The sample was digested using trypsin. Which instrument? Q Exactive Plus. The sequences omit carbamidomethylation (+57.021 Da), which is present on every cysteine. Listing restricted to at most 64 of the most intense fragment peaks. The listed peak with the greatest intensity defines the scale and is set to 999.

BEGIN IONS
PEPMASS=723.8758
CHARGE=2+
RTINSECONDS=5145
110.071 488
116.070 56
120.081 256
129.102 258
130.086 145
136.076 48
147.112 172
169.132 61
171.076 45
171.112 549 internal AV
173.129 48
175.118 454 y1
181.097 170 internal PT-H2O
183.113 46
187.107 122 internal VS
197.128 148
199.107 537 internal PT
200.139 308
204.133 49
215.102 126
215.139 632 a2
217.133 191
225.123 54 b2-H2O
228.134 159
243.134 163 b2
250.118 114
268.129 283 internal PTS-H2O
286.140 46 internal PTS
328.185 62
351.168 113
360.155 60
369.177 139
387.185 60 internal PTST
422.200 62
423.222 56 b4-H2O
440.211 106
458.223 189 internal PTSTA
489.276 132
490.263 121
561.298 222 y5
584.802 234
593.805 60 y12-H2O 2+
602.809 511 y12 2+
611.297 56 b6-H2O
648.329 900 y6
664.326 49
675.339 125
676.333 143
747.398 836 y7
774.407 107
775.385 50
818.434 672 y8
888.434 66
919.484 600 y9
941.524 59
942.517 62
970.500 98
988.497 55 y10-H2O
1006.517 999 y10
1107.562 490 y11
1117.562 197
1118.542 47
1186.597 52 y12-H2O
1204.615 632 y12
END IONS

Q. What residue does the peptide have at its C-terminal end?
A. The residue is arginine (R).

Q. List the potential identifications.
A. ELPTSTAVSSALDR (almost certain)

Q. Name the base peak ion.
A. You are looking at y10 at m/z 1006.517, which corresponds to the last 10 residues (STAVSSALDR), charge 1+.